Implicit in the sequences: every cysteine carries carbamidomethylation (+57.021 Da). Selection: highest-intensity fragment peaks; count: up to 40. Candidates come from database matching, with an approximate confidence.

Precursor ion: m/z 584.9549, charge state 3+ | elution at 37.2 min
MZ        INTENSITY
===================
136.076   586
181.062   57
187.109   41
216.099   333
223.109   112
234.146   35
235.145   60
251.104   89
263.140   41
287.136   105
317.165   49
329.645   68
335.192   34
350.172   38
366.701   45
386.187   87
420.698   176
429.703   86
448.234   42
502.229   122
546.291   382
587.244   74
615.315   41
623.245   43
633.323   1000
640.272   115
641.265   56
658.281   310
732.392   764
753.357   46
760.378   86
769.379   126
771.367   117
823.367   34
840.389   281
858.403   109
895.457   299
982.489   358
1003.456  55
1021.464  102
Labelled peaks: 234.146 y2, 335.192 y3, 546.291 y5, 633.323 y6, 317.165 y6^2, 732.392 y7, 366.701 y7^2, 895.457 y8, 448.234 y8^2, 982.489 y9, 769.379 y16^2, 216.099 b2, 287.136 b3, 587.244 b7, 658.281 b8, 771.367 b9, 858.403 b10, 1021.464 b11, 615.315 y6-18, 760.378 y16-18^2, 640.272 b8-18, 753.357 b9-18, 840.389 b10-18, 1003.456 b11-18, 187.109 internal VS, 223.109 internal SY-28, 235.145 internal YV-28, 251.104 internal SY, 263.140 internal YV, 350.172 internal SYV, 136.076 imm. Y
Top hit: SQAN(+0.98)GAGALSYVSPNTSK 99%
Elemental formula: C73H117N21O29
Backbone bonds with an ion: 11 of 17
Protein: Poly(A)-specific ribonuclease PARN (PARN, O95453)
Location: 151-168
Stretches of unproven order: S1-Q2, N4-G7, P14-N15, S17-K18

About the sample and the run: Sample organism: Homo sapiens. Protease used: trypsin. The fragments were produced by HCD.